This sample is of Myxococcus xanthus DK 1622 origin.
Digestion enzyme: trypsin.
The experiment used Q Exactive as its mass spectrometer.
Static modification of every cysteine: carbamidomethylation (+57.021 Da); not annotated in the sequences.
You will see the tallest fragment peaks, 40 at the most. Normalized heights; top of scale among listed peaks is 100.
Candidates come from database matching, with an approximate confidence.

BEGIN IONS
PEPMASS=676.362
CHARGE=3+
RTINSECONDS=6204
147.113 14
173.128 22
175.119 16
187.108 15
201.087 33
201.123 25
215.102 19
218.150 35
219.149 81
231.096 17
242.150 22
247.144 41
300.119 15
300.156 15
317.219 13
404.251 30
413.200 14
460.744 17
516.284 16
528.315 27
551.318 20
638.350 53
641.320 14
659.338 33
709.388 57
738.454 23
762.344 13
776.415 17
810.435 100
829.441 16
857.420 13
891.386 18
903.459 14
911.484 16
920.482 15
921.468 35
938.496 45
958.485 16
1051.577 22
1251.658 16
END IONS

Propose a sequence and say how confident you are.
{"VFTESLVAELQTASFSVAK": "99%"}

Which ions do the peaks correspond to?
147.113 → y1
187.108 → internal SV
201.087 → internal AE
201.123 → y2-NH3
218.150 → y2
219.149 → a2
231.096 → internal TE
242.150 → internal LQ
247.144 → b2
300.156 → internal VAE
317.219 → y3
404.251 → y4
460.744 → y9-H2O^2+
551.318 → y5
638.350 → y6
659.338 → b6-H2O
709.388 → y7
776.415 → b7
810.435 → y8
829.441 → b8-H2O
920.482 → y9-H2O
921.468 → y9-NH3
938.496 → y9
958.485 → b9-H2O
1051.577 → y10
1251.658 → y12

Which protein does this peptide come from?
DNA topoisomerase 1 (topA, Q1D812), residues 683 to 701.

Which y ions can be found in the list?
y1, y2, y3, y4, y5, y6, y7, y8, y9, y10 and y12.